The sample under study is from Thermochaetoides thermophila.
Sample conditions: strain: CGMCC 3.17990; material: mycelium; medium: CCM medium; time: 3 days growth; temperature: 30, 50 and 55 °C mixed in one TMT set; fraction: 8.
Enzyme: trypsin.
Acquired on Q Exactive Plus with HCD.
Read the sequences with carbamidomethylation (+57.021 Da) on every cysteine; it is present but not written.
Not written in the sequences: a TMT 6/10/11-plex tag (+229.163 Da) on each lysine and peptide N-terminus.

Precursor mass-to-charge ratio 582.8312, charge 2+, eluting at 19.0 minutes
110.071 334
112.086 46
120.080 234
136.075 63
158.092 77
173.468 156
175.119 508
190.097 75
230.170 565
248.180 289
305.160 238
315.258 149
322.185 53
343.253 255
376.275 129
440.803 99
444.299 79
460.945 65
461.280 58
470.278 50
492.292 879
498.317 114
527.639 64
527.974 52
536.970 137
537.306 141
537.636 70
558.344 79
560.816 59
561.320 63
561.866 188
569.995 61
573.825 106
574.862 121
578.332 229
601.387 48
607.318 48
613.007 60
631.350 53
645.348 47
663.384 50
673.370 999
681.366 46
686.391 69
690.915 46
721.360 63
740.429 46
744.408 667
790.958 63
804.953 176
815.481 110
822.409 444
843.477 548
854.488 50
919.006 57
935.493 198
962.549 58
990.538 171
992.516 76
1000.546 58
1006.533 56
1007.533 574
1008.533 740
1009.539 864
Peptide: ITNDAVFR (near certain, 99%)
Modifications: only the fixed ones; Molecular formula: C49[13C]4H86N13[15N]O15; Backbone bonds with an ion: 7 of 7; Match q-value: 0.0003; Protein's organism: Chaetomium thermophilum; Measured neutral mass: 1163.648 Da; Order not shown by the fragments: none
Ion assignments:
673.370 b4
492.292 y4
744.408 b5
230.170 intact tag
843.477 b6
175.119 y1
822.409 y7
343.253 b1
305.160 y2-NH3
120.080 imm(F)
990.538 b7
315.258 a1
815.481 a6
573.825 prec-H2O++
444.299 b2
558.344 b3
158.092 y1-NH3
721.360 y6
962.549 a7
322.185 y2
607.318 y5
112.086 imm(R-NH3)